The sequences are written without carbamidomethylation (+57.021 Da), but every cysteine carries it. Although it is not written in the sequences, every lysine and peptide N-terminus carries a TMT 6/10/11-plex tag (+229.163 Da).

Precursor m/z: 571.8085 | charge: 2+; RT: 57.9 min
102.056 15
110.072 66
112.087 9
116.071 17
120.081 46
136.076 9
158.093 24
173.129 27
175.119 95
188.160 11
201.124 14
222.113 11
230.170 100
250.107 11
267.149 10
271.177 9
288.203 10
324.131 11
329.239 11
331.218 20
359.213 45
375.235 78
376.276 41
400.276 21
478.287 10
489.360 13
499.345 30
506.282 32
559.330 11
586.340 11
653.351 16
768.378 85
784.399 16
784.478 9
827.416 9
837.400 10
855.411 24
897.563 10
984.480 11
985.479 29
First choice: EFFDSIR (very high)
Formula: C50[13C]4H80N11[15N]O15
Share of listed intensity explained: 67%
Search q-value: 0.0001
Measured neutral mass: 1141.602 Da
Identified fragments:
mz,ion
175.119,y1 +R
288.203,y2 +I
375.235,y3 +S
784.399,y6 +FFD
359.213,b1 +E
506.282,b2 +F
653.351,b3 +F
768.378,b4 +D
855.411,b5 +S
158.093,y1-NH3
271.177,y2-NH3
837.400,b5-H2O
331.218,a1
478.287,a2
827.416,a5
173.129,internal-SI-CO
201.124,internal-SI
102.056,imm E
112.087,imm R-NH3
120.081,imm F
230.170,cleaved tag

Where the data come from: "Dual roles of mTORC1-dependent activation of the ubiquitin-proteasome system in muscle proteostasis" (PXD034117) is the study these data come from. The sample material stems from Mus musculus. The sample: material: skeletal muscle. The peptides result from digestion with trypsin. Note that the instrument was Q Exactive HF.